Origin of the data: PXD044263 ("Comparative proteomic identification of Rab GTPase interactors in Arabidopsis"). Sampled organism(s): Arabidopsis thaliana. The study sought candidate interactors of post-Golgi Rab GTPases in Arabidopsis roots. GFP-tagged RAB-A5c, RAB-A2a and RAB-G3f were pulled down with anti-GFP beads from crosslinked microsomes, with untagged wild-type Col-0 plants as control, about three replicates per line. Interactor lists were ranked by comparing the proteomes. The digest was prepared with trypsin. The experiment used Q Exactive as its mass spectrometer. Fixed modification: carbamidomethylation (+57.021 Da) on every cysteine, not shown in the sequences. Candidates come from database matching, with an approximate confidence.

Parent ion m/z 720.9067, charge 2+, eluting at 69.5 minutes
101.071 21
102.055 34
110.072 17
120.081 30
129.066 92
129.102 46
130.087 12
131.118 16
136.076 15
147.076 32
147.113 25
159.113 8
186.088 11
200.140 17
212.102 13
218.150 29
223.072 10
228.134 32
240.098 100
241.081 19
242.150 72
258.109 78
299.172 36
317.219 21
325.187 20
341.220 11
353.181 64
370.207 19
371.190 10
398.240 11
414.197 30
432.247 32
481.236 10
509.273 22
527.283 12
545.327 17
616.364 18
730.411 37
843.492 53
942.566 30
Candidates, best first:
- EQLQVLNALDVAK [confident]
Modifications: none | Precursor mass error: +0.3 ppm | Intensity explained: 76% | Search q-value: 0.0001 | Neutral mass: 1439.799 Da | Residues whose order the peaks leave open: E1-Q2
Labelled peaks: 240.10 is b_2-H2O; 258.11 is b_2; 242.15 is internal-QL; 353.18 is b_3-H2O; 843.49 is y_8; 129.10 is y_1-H2O; 730.41 is y_7; 299.17 is internal-LNA; 102.06 is a_1; 432.25 is y_4; 228.13 is internal-QV; 942.57 is y_9; 414.20 is internal-NALD; 218.15 is y_2; 147.11 is y_1; 101.07 is imm Q; 317.22 is y_3; 241.08 is b_2-NH3; 370.21 is internal-QLQ; 616.36 is y_6; 545.33 is y_5; 200.14 is y_2-H2O; 130.09 is y_1-NH3; 186.09 is internal-NA; 341.22 is internal-LQV; 398.24 is internal-VLNA; 481.24 is b_4-H2O; 371.19 is b_3